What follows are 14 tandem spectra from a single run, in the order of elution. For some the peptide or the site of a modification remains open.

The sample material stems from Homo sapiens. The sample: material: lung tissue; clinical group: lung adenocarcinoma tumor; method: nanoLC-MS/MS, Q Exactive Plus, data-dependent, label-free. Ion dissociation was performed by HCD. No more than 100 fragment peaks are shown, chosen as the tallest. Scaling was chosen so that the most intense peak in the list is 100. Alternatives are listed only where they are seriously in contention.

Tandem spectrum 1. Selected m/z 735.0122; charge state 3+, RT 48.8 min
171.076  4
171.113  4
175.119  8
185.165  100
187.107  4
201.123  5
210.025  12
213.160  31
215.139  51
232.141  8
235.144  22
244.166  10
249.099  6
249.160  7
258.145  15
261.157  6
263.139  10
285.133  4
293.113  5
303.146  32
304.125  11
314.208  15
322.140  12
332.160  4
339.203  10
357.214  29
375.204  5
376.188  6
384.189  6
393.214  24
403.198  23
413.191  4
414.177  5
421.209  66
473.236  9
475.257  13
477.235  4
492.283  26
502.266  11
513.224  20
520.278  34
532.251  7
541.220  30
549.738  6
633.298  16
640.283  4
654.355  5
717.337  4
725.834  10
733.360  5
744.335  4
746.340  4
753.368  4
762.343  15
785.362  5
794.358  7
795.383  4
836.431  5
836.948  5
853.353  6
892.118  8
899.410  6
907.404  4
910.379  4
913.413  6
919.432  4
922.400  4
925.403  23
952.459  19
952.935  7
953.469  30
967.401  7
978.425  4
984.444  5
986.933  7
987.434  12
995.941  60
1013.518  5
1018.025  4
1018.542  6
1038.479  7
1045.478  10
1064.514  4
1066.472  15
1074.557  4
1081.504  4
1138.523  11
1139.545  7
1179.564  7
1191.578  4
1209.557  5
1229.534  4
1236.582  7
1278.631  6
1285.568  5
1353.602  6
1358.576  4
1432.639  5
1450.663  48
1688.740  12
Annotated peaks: 185.165 = a2 | 213.160 = b2 | 285.133 = y2-H2O | 303.146 = y2 | 339.203 = b4-H2O | 357.214 = b4 | 413.191 = y3-H2O | 414.177 = y3-NH3 | 532.251 = y4 | 633.298 = y5 | 640.283 = y12-NH3^2+ | 725.834 = y14^2+ | 744.335 = y6-H2O | 753.368 = b7 | 762.343 = y6 | 785.362 = y15-H2O^2+ | 794.358 = y15^2+ | 907.404 = y7-H2O | 925.403 = y7 | 986.933 = y19-H2O^2+ | 987.434 = y19-NH3^2+ | 995.941 = y19^2+ | 1045.478 = y20^2+ | 1081.504 = y9 | 1138.523 = y10 | 1179.564 = b13 | 1209.557 = y11 | 1278.631 = b14 | 1353.602 = y13 | 1432.639 = y14-H2O | 1450.663 = y14
Candidate: LVSGMQHPGSAGGVYETTQHF
Chance of being right: 99%

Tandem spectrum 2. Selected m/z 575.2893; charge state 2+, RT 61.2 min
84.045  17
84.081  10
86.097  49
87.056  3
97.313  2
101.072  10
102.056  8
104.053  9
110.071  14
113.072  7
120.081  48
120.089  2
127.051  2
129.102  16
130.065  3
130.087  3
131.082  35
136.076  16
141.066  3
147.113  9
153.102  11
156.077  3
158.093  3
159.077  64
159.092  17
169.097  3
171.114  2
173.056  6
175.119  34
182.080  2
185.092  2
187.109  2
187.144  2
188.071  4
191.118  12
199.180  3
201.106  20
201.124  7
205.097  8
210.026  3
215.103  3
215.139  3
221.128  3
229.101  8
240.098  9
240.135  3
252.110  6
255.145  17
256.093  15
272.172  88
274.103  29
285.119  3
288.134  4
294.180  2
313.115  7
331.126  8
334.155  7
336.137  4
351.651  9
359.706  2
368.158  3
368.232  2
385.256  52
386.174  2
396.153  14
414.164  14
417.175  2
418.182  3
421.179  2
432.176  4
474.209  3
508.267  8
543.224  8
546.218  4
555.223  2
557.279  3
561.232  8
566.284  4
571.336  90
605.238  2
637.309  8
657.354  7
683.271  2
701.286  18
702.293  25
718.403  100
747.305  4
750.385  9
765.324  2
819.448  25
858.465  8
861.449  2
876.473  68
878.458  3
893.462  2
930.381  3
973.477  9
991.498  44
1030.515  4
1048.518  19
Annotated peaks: 86.097 = L/I immonium | 120.081 = F immonium | 131.082 = a2 | 141.066 = b2-H2O | 158.093 = y1-NH3 | 159.077 = b2 | 159.092 = W immonium | 173.056 = int. GN[Deamidated] | 175.119 = y1 | 255.145 = y2-NH3 | 256.093 = b3-H2O | 272.172 = y2 | 274.103 = b3 | 313.115 = b4-H2O | 331.126 = b4 | 334.155 = int. FW | 359.706 = y5^2+ | 368.232 = y3-NH3 | 385.256 = y3 | 414.164 = b5-H2O | 432.176 = b5 | 561.232 = b6-H2O | 566.284 = parent-H2O^2+ | 571.336 = y4 | 718.403 = y5 | 747.305 = b7-H2O | 765.324 = b7 | 819.448 = y6 | 858.465 = y7-H2O | 876.473 = y7 | 991.498 = y8 | 1030.515 = y9-H2O | 1048.518 = y9
Candidate: TGN[Deamidated]GTFWLPR
Chance of being right: 99%

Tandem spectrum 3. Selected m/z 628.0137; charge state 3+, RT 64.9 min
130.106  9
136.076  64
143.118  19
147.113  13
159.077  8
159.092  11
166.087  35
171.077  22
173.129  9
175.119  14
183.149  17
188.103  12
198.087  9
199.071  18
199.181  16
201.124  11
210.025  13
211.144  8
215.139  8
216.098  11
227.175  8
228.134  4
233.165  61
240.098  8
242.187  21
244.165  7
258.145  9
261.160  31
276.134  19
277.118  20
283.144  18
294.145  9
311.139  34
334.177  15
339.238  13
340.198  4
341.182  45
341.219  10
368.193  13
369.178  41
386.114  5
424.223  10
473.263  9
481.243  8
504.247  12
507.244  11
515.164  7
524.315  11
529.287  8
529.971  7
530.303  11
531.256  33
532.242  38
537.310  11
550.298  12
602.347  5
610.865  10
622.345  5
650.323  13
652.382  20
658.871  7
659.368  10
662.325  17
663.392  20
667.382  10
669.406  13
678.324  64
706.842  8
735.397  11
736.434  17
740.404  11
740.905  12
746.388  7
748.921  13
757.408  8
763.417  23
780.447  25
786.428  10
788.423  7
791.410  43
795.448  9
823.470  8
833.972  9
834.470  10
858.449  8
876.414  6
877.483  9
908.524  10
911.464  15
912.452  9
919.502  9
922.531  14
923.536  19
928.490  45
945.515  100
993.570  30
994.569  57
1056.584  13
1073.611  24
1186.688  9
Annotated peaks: 136.076 = Y immonium | 166.087 = y1 | 183.149 = int. PL-CO | 188.103 = a2 | 198.087 = b2-H2O | 199.071 = b2-NH3 | 211.144 = int. PL | 216.098 = b2 | 233.165 = int. FI-CO | 242.187 = int. IK | 258.145 = int. SGL | 261.160 = int. FI | 276.134 = y2-H2O | 277.118 = y2-NH3 | 283.144 = int. YF-CO | 294.145 = y2 | 311.139 = int. YF | 334.177 = int. GLY | 339.238 = int. IKP | 368.193 = y6^2+ | 369.178 = b4-NH3 | 424.223 = int. LYF | 473.263 = y8^2+ | 481.243 = int. GLYF | 524.315 = int. PLKAN | 531.256 = b5-H2O | 532.242 = b5-NH3 | 537.310 = y9^2+ | 622.345 = parent-NH3^3+ | 652.382 = int. PLKANQ | 658.871 = y11-NH3^2+ | 659.368 = y11-NH3^2+ 13C | 667.382 = y11^2+ | 678.324 = b6-H2O | 740.404 = y12-NH3^2+ | 740.905 = y12-NH3^2+ 13C | 748.921 = y12^2+ | 786.428 = b14-NH3^2+ | 791.410 = b7-H2O | 833.972 = y14^2+ | 834.470 = y14^2+ 13C | 877.483 = y15^2+ | 919.502 = b8-H2O | 928.490 = y8-NH3 | 945.515 = y8 | 1056.584 = y9-NH3 | 1073.611 = y9 | 1186.688 = y10
Candidate: QSGLYFIKPLKANQQF
Chance of being right: 99%

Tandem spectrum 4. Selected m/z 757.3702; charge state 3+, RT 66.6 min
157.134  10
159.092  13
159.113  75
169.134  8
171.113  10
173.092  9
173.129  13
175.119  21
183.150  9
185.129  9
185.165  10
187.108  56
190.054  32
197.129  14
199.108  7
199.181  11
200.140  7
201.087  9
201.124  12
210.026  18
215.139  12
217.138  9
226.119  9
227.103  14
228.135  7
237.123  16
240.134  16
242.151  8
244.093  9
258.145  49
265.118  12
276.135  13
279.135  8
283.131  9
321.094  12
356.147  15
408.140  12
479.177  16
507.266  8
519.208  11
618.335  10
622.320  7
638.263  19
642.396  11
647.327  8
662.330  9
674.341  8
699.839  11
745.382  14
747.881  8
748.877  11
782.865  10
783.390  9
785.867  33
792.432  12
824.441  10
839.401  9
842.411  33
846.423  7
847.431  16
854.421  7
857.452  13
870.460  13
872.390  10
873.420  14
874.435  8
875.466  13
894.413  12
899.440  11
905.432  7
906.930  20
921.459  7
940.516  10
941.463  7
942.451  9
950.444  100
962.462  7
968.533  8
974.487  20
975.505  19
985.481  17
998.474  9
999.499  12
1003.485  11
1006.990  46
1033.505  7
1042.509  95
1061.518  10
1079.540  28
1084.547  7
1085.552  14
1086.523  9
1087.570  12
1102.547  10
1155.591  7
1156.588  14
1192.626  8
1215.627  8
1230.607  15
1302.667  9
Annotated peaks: 157.134 = int. AL-CO | 159.113 = a2 | 171.113 = int. VA | 173.129 = int. LS-CO | 175.119 = y1 | 185.129 = int. AL | 187.108 = b2 | 200.140 = int. LN-CO | 201.124 = int. LS | 228.135 = int. LN | 240.134 = b3-H2O | 244.093 = int. QN[Deamidated] | 258.145 = b3 | 507.266 = y4 | 699.839 = y11^2+ | 785.867 = y13^2+ | 842.411 = y14^2+ | 854.421 = b9-H2O | 873.420 = b16-H2O^2+ | 906.930 = y15^2+ | 950.444 = y16^2+ | 998.474 = y17-NH3^2+ | 999.499 = y8 | 1006.990 = y17^2+ | 1033.505 = y18-H2O^2+ | 1042.509 = y18^2+ | 1156.588 = b11
Candidate: SVALSELGDRQN[Deamidated]ESYLNFAR
Chance of being right: 70%
Alternatives: SVALSELGDRQ[Deamidated]NESYLNFAR (prob. 30%)
Localization is not certain.

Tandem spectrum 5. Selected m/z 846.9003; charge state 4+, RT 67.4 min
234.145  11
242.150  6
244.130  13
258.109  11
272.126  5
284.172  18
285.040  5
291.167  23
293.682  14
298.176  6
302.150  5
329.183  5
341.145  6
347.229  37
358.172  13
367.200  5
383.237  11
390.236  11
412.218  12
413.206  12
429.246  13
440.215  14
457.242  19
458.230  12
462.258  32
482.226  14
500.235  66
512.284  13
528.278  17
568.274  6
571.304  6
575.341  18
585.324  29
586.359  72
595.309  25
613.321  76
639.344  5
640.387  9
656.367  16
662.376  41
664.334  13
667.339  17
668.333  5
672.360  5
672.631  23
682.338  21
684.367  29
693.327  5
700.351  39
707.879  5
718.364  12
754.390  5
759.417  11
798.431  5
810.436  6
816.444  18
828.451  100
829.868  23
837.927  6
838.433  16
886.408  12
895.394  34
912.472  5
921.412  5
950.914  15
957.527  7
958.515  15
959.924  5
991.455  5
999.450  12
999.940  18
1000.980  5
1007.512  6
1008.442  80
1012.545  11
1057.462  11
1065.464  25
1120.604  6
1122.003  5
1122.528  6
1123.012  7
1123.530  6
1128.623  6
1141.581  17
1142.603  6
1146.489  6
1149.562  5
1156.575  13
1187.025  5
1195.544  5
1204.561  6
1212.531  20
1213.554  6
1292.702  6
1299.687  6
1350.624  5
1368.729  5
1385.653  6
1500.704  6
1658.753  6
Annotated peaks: 244.130 = b3 | 284.172 = y2 | 329.183 = int. SLQ | 341.145 = b4-NH3 | 358.172 = b4 | 383.237 = y3 | 429.246 = a5 | 440.215 = b5-NH3 | 457.242 = b5 | 512.284 = y4 | 528.278 = b6 | 568.274 = b7-NH3 | 667.339 = b8-NH3 | 672.631 = y17^3+ | 684.367 = b8 | 693.327 = y11^2+ | 829.868 = y14^2+ | 895.394 = y15^2+ | 950.914 = y16-H2O^2+ | 959.924 = y16^2+ | 999.940 = y17-NH3^2+ | 1008.442 = y17^2+ | 1012.545 = b11 | 1065.464 = y18^2+ | 1122.003 = y19^2+ | 1141.581 = b12 | 1156.575 = y9 | 1350.624 = y23^2+ | 1385.653 = y11 | 1658.753 = y14
Candidate: SGVNVAGVSLQELNPEMGTDNDSENWKEVHK via the M+1 peak
Chance of being right: 90%

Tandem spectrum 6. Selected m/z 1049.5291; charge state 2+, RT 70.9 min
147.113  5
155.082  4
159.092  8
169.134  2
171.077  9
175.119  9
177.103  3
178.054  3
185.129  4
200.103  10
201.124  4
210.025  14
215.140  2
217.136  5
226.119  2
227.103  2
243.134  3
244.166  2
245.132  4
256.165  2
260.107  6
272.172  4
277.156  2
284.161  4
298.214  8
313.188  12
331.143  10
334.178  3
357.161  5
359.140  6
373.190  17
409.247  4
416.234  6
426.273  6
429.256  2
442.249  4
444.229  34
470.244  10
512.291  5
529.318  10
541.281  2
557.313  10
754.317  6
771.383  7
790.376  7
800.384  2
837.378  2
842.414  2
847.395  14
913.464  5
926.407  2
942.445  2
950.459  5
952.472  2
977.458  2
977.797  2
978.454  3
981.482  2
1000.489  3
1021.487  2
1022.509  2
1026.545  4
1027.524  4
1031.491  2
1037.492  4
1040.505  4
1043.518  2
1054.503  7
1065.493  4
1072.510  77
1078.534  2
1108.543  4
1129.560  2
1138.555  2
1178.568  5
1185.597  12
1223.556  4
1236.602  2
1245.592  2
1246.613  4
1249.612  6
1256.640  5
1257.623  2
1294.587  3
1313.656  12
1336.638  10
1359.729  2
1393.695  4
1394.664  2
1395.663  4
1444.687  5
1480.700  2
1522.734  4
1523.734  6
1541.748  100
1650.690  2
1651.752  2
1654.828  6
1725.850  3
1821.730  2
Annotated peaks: 147.113 = y1 | 155.082 = int. GP | 185.129 = int. AL | 200.103 = int. QA | 217.136 = a2 | 226.119 = int. PQ | 245.132 = b2 | 260.107 = int. MQ | 313.188 = int. QAL | 331.143 = int. MQA | 357.161 = int. PMQ | 373.190 = b3 | 416.234 = a4 | 444.229 = b4 | 470.244 = int. PMGAL | 529.318 = a5 | 557.313 = b5 | 771.383 = y15^2+ | 790.376 = y7 | 842.414 = b8 | 847.395 = y8 | 913.464 = b9 | 1026.545 = b10 | 1054.503 = y10-H2O | 1072.510 = y10 | 1185.597 = y11 | 1256.640 = y12 | 1313.656 = y13 | 1444.687 = y14 | 1523.734 = y15-H2O | 1541.748 = y15 | 1654.828 = y16 | 1725.850 = y17
Candidate: LMQALPMGALPQGPMQN[Deamidated]ATK
Chance of being right: 50%
Alternatives: LMQALPMGALPQGPMQ[Deamidated]NATK (prob. 50%)
Localization is not certain.

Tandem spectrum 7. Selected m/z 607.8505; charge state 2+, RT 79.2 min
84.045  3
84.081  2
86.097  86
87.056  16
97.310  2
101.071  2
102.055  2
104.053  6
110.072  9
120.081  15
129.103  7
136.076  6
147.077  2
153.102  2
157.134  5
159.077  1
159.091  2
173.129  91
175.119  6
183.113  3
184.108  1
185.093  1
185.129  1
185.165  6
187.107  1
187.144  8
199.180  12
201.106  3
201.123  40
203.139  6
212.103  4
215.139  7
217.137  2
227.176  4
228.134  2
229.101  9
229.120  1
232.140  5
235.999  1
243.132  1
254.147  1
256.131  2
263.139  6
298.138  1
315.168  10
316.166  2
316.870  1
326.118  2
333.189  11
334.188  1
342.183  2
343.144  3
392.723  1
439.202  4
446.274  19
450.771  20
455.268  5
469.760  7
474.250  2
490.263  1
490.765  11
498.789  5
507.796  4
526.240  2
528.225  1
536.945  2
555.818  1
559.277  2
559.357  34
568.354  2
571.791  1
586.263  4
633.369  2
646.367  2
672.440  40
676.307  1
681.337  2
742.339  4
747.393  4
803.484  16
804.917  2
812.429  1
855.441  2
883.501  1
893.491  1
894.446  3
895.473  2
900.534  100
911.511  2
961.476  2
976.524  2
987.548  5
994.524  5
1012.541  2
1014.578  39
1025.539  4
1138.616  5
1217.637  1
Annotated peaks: 86.097 = L/I immonium | 87.056 = N immonium | 104.053 = M immonium | 159.077 = int. TG | 173.129 = a2 | 175.119 = y1 | 183.113 = b2-H2O | 184.108 = int. NP-CO | 187.144 = int. LT-CO | 199.180 = int. LL-CO | 201.106 = int. PM-CO | 201.123 = b2 | 212.103 = int. NP | 215.139 = int. LT | 227.176 = int. LL | 228.134 = int. IN | 229.101 = int. PM | 232.140 = y2 | 298.138 = b3-NH3 | 315.168 = b3 | 333.189 = y3 | 342.183 = int. PML | 343.144 = int. NPM | 446.274 = y4 | 450.771 = y8^2+ | 455.268 = int. PMLL | 498.789 = y9-H2O^2+ | 507.796 = y9^2+ | 555.818 = y10-NH3^2+ | 559.357 = y5 | 568.354 = int. PMLLL | 672.440 = y6 | 803.484 = y7 | 883.501 = y8-NH3 | 900.534 = y8 | 1014.578 = y9
Candidate: SINPMLLLTGR
Chance of being right: 99%

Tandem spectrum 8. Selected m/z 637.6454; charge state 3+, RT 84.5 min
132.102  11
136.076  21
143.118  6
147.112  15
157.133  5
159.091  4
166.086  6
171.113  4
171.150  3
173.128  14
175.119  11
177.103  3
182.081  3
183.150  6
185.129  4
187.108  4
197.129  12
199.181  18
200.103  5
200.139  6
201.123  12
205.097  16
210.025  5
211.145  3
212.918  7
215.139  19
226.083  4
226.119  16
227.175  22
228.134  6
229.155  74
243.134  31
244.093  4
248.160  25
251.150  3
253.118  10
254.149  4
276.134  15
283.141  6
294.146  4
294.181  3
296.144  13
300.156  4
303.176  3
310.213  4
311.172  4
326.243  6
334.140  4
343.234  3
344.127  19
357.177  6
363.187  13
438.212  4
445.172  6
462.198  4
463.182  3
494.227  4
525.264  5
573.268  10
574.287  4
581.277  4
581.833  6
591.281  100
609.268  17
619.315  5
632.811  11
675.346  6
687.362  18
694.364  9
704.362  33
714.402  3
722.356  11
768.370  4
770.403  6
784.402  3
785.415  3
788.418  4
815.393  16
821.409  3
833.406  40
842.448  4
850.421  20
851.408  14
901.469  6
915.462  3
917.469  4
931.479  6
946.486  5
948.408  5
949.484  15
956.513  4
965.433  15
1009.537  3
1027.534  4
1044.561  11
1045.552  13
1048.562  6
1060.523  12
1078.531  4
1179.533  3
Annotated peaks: 147.112 = y1 | 177.103 = a2 | 205.097 = b2 | 248.160 = y2 | 276.134 = b3 | 296.144 = y5^2+ | 300.156 = int. GEI | 334.140 = int. FGE | 344.127 = int. PMD | 357.177 = int. IEN | 363.187 = y3 | 445.172 = int. PMDT | 494.227 = y4 | 573.268 = y5-H2O | 591.281 = y5 | 609.268 = b6 | 704.362 = y6 | 722.356 = b7 | 815.393 = y7-H2O | 833.406 = y7 | 946.486 = y8 | 948.408 = b9-NH3 | 965.433 = b9 | 1060.523 = y9 | 1078.531 = b10
Candidate: FGAFGEIENIELPMDTK
Chance of being right: 99%

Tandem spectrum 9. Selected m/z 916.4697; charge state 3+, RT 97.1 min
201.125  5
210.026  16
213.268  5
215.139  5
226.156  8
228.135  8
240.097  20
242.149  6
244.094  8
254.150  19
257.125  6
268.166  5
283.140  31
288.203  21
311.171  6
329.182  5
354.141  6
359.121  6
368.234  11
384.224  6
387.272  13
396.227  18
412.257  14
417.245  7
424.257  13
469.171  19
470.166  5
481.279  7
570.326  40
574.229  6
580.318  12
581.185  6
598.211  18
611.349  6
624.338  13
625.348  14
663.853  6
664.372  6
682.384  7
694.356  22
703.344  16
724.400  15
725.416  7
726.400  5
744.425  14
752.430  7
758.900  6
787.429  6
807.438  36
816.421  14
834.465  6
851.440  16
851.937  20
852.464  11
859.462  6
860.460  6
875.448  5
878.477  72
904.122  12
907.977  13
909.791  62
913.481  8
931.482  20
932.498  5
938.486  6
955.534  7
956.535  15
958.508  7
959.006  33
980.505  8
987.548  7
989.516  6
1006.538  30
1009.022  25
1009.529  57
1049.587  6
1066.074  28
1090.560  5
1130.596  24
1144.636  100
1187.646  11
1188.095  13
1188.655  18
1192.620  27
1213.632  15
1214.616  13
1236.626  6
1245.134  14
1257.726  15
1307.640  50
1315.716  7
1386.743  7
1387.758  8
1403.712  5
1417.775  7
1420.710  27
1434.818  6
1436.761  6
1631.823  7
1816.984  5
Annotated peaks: 201.125 = b2 | 254.150 = b3-H2O | 288.203 = y2 | 417.245 = y3 | 580.318 = y4 | 694.356 = y5 | 703.344 = b7-H2O | 758.900 = y12-NH3^2+ | 807.438 = y6 | 816.421 = y13-NH3^2+ | 851.440 = y14-H2O^2+ | 851.937 = y14-NH3^2+ | 860.460 = y7-H2O | 878.477 = y7 | 913.481 = b9-H2O | 931.482 = b9 | 989.516 = y8-NH3 | 1006.538 = y8 | 1192.620 = y9 | 1214.616 = b12 | 1307.640 = y10 | 1403.712 = y11-NH3 | 1420.710 = y11 | 1631.823 = y13-NH3
Candidate: LSAYQGTPLPAN[Deamidated]ILDWQALNYEIR
Chance of being right: 85%
Alternatives: LSAYQGTPLPANILDWQALNYEIR via the M+1 peak (prob. 10%)
Either deamidation, or the instrument picked a heavier isotope.

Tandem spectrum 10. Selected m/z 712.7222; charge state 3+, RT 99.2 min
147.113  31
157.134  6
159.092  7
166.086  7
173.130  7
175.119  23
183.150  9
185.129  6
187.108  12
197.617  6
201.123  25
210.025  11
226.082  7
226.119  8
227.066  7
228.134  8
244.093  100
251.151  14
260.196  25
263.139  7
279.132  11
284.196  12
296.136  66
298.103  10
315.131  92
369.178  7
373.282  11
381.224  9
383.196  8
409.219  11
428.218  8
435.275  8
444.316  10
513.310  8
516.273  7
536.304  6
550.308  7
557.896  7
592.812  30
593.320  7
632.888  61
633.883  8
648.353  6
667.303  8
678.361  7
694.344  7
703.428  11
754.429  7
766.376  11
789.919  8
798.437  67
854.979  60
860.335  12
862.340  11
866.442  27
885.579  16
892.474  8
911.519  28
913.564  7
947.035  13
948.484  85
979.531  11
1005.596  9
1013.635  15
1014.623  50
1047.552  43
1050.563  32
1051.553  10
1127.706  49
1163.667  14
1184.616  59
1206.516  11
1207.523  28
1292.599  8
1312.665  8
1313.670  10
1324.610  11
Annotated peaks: 157.134 = int. AL-CO | 175.119 = y1 | 185.129 = int. AL | 226.082 = b2-H2O | 227.066 = b2-NH3 | 228.134 = int. VQ | 244.093 = b2 | 284.196 = int. LLG | 298.103 = b3-NH3 | 315.131 = b3 | 428.218 = b4 | 435.275 = y3 | 536.304 = b10-H2O^2+ | 550.308 = y4 | 592.812 = y10^2+ | 678.361 = y5 | 789.919 = y14-NH3^2+ | 798.437 = y14^2+ | 854.979 = y15^2+ | 911.519 = y16^2+ | 947.035 = y17^2+ | 948.484 = y8 | 1047.552 = y9 | 1184.616 = y10 | 1312.665 = y11 | 1313.670 = y11 13C
Candidate: DQALLGILQHVGNVQDFLR
Chance of being right: 99%

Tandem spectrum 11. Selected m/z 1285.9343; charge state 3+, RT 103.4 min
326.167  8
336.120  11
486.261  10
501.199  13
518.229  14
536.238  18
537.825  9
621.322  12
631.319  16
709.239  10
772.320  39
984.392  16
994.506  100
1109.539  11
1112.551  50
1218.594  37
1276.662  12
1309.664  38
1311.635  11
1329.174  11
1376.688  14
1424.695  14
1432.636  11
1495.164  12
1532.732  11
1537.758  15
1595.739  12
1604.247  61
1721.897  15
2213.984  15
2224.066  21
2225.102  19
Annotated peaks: 336.120 = int. GYD | 518.229 = b5-H2O | 536.238 = b5 | 631.319 = b6-H2O | 994.506 = y9 | 1109.539 = y10 | 1112.551 = y20^2+ | 1218.594 = y22^2+ | 1309.664 = y12 | 1311.635 = y24^2+ | 1424.695 = y13 | 1537.758 = y14 | 1595.739 = y29-NH3^2+ | 1604.247 = y29^2+ | 1721.897 = y16 | 2224.066 = y20
Candidate: SLGYDLPMVEEGEPDPEFEAILDTVDPNRDGHVSL
Chance of being right: 90%

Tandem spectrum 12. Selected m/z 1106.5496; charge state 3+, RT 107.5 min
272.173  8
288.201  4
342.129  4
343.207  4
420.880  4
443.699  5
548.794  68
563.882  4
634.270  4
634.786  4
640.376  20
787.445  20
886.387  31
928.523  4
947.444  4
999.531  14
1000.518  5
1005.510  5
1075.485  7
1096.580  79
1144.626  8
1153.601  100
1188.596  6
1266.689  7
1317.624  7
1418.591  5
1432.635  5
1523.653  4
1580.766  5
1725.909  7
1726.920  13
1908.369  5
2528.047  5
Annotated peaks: 272.173 = y2 | 343.207 = y3 | 548.794 = y10^2+ | 640.376 = y6 | 787.445 = y7 | 947.444 = b9 | 999.531 = y9 | 1075.485 = b10 | 1096.580 = y10 | 1153.601 = y11 | 1188.596 = b11 | 1266.689 = y12 | 1317.624 = b12 | 1432.635 = b13
Candidate: DSDAKTDTLQIEDFLEETLGPPDFPSLAPR
Chance of being right: 90%

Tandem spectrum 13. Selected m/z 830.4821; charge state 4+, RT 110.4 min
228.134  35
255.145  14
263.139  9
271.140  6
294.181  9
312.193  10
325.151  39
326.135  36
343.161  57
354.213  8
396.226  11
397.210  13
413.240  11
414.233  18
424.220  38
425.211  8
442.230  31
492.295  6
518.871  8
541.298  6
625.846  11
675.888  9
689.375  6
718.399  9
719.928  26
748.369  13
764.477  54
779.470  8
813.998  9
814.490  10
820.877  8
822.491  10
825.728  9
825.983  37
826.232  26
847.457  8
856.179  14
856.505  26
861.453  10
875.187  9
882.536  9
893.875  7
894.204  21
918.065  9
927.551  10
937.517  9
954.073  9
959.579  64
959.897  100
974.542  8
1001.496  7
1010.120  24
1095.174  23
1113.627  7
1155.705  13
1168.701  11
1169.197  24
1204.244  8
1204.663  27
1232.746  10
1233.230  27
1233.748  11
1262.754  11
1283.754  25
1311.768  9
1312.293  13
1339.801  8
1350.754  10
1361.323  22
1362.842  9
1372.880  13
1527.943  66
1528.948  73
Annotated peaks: 228.134 = b2 | 255.145 = y2 | 312.193 = y6^2+ | 325.151 = b3-H2O | 326.135 = b3-NH3 | 343.161 = b3 | 354.213 = y3 | 413.240 = int. PTLT | 414.233 = a4 | 424.220 = b4-H2O | 425.211 = b4-NH3 | 442.230 = b4 | 541.298 = int. PTLTGA | 764.477 = y14^2+ | 779.470 = y22^3+ | 813.998 = y15^2+ | 825.728 = parent-H2O^4+ | 825.983 = parent-NH3^4+ | 826.232 = parent-NH3^4+ 13C | 882.536 = y16^2+ | 918.065 = y17^2+ | 959.579 = y28^3+ | 1010.120 = y19^2+ | 1095.174 = y21^2+ | 1168.701 = y22^2+ | 1169.197 = y22^2+ 13C | 1204.244 = y23^2+ | 1232.746 = y24^2+ | 1339.801 = y26^2+ | 1527.943 = y14 | 1528.948 = y14 13C
Candidate: QVDVPTLTGAFGILAAHVPTLQVLRPGLVVVH via the M+1 peak
Chance of being right: 90%

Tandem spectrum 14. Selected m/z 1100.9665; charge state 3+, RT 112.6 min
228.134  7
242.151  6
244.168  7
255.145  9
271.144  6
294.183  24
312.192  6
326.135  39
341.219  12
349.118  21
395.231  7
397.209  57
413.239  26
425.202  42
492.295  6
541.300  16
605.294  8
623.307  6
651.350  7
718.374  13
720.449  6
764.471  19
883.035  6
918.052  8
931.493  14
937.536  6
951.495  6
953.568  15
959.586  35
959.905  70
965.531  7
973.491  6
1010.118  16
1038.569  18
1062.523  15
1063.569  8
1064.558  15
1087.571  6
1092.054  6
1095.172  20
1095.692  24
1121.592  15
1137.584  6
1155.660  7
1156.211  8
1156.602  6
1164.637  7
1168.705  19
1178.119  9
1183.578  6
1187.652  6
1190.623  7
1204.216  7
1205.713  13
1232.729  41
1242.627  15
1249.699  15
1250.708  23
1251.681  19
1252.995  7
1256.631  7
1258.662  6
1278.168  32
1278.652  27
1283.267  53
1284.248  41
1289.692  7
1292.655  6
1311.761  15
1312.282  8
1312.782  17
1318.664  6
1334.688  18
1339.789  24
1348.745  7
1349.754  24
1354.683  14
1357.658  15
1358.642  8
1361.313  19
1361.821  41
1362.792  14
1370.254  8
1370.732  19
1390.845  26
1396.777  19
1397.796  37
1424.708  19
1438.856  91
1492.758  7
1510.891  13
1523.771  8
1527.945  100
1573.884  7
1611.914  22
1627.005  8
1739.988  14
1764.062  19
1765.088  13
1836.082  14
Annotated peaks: 255.145 = y2 | 312.192 = y6^2+ | 326.135 = b3 | 341.219 = int. LQV | 397.209 = a4 | 413.239 = int. PTLT | 425.202 = b4 | 541.300 = int. PTLTGA | 605.294 = b6-H2O | 623.307 = b6 | 718.374 = b7-H2O | 720.449 = y7 | 764.471 = y14^2+ | 918.052 = y17^2+ | 953.568 = y18^2+ | 1010.118 = y19^2+ | 1095.172 = y21^2+ | 1168.705 = y22^2+ | 1204.216 = y23^2+ | 1232.729 = y24^2+ | 1283.267 = y25^2+ | 1339.789 = y26^2+ | 1438.856 = y28^2+ | 1510.891 = y14-NH3 | 1527.945 = y14 | 1627.005 = y15 | 1764.062 = y16
Candidate: [Gln->pyro-Glu]-QVDVPTLTGAFGILAAHVPTLQVLRPGLVVVH
Chance of being right: 99%